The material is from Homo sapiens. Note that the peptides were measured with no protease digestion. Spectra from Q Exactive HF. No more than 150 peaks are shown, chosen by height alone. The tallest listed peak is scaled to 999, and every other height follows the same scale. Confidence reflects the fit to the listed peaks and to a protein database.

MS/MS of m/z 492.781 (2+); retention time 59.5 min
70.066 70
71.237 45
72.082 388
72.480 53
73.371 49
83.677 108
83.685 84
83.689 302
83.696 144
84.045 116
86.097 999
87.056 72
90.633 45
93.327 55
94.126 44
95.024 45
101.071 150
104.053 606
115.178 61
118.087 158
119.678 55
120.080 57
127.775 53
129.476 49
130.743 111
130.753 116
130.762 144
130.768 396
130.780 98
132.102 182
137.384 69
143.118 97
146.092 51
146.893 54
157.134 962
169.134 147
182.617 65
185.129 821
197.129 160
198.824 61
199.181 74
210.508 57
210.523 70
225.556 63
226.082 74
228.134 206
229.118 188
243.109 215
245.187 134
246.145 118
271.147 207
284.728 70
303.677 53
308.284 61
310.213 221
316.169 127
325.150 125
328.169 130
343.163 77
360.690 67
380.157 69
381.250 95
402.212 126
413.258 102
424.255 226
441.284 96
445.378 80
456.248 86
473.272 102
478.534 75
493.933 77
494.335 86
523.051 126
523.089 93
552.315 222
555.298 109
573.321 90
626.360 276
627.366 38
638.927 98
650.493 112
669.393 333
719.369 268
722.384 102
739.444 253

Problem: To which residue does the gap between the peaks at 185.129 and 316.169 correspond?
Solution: A difference of 131.040 is observed; it matches methionine (M), residue mass 131.040.

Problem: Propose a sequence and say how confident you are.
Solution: ALMPVLNQV (99%)

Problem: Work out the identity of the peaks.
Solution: 70.066: immonium P, 72.082: immonium V, 84.045: immonium Q-NH3, 86.097: immonium L/I, 87.056: immonium N, 101.071: immonium Q, 104.053: immonium M, 118.087: y1, 157.134: a2, 169.134: int. PV-CO, 185.129: b2, 197.129: int. PV, 228.134: y2-H2O, 229.118: y2-NH3, 243.109: int. NQ, 246.145: y2, 310.213: int. PVL, 316.169: b3, 328.169: int. MPV, 343.163: y3-NH3, 424.255: int. PVLN, 456.248: y4-NH3, 473.272: y4, 552.315: int. PVLNQ, 669.393: y6